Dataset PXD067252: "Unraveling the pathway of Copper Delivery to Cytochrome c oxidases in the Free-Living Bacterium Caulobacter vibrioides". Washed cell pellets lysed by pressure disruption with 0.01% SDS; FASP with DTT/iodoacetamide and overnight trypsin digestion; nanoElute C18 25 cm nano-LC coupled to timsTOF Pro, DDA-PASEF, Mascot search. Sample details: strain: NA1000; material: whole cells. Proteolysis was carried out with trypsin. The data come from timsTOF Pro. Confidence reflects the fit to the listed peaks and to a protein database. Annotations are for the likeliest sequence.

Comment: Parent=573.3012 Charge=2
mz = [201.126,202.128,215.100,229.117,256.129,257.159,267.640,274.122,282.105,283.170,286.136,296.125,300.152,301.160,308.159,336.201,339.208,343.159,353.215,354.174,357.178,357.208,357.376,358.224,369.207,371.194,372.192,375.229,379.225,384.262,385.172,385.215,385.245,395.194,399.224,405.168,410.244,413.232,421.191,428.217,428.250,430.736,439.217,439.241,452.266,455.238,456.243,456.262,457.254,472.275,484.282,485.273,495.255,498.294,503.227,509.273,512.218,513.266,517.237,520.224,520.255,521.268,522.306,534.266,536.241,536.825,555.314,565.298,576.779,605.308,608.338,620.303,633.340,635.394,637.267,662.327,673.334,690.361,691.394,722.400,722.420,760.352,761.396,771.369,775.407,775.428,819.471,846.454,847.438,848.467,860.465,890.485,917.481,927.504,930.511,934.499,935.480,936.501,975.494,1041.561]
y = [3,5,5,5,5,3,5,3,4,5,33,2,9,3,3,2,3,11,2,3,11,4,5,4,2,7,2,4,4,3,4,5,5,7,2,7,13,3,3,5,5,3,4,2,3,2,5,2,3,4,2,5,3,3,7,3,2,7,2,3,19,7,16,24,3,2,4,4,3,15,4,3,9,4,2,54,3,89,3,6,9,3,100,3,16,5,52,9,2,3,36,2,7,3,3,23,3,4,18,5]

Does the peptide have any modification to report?
No, nothing to report.

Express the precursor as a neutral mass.
Evaluating 2 × (m/z − 1.00728) gives 1144.588 Da.

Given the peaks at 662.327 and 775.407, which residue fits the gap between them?
Here the gap is 113.080, a match for leucine or isoleucine (L/I) with its residue mass of 113.084.

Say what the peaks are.
m/z 534.266: y_4
m/z 605.308: y_5 +A
m/z 662.327: y_6 +G
m/z 775.407: y_7 +L
m/z 846.454: y_8 +A
m/z 917.481: y_9 +A
m/z 229.117: b_2 +DL
m/z 300.152: b_3 +A
m/z 371.194: b_4 +A
m/z 484.282: b_5 +L
m/z 517.237: y_4-NH3
m/z 201.126: a_2

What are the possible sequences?
DLAALGAPFDR (confidence 99%)

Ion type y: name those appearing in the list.
y4, y5, y6, y7, y8 and y9.